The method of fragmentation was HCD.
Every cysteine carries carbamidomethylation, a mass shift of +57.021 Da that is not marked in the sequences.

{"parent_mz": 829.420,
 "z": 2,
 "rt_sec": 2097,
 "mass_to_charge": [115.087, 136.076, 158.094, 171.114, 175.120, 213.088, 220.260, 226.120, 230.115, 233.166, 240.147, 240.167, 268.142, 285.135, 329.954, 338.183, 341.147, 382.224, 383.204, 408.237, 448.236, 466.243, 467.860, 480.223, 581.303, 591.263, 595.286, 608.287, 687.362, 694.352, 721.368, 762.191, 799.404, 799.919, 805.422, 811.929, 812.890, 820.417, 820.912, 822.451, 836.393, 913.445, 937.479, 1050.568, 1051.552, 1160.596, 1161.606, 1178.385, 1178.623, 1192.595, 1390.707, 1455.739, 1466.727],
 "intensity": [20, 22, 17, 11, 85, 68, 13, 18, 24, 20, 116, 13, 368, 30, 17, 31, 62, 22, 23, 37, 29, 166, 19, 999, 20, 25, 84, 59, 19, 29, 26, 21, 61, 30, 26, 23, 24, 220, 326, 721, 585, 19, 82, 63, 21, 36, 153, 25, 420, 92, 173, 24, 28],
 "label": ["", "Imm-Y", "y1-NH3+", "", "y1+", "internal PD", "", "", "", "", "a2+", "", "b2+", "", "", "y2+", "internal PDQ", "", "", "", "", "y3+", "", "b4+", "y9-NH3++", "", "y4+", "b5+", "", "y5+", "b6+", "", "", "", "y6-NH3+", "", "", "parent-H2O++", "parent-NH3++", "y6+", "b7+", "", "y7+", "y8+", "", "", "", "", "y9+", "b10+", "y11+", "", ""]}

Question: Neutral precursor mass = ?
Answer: The calculation (m/z − 1.00728) × 2 returns 1656.825 Da.

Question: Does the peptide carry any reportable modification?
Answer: Modified: yes (cyclisation to pyroglutamate on the N-terminus).

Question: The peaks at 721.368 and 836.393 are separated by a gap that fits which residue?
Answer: It works out to 115.025, which fits aspartate (D) (residue mass 115.027).

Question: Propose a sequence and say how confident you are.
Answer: [Gln->pyro-Glu]-QRPDQLDKVEQYR - 0.99